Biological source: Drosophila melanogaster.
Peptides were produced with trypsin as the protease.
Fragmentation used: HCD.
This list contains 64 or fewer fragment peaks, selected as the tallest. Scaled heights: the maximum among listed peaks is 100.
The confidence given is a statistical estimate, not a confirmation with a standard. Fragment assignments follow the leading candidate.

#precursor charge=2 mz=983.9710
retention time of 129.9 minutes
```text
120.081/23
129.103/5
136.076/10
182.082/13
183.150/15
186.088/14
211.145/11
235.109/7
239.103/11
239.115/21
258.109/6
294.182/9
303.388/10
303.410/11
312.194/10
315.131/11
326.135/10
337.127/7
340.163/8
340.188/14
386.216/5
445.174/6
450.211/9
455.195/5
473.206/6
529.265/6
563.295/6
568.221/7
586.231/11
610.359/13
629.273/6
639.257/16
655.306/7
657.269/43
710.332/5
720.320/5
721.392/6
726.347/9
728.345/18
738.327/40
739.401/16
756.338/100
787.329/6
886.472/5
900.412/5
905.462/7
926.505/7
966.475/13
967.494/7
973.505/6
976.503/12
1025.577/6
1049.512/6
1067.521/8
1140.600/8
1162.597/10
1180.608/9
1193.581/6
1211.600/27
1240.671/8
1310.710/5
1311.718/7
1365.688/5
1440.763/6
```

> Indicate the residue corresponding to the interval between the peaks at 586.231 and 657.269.
For a gap of 71.038, the match is alanine (A), with residue mass 71.037.

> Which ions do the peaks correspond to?
756.34,b7
657.27,b6
738.33,b7-H2O
1211.60,y11
120.08,Imm-F
239.12,b2
728.35,a7
639.26,b6-H2O
183.15,PL-CO internal
186.09,GQ internal
182.08,y1
610.36,PLTLGQ internal
966.48,b9
211.15,PL internal
315.13,GQE internal
239.10,y2
586.23,b5
136.08,Imm-Y
1162.60,b11-H2O
326.14,y3
312.19,PLT internal
1180.61,b11
294.18,PLT-H2O internal
340.16,b3
1067.52,b10
235.11,FS internal
568.22,b5-H2O
1193.58,y11-H2O
473.21,y4
1049.51,b10-H2O
787.33,y7
258.11,QE internal
629.27,a6
455.20,y4-H2O
1365.69,b13
900.41,y8

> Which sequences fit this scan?
1. THTMDAVPLTLGQEFSGY, firm, 99%

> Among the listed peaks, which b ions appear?
b2, b3, b5, b6, b7, b9, b10, b11 and b13.

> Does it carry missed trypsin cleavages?
No, none.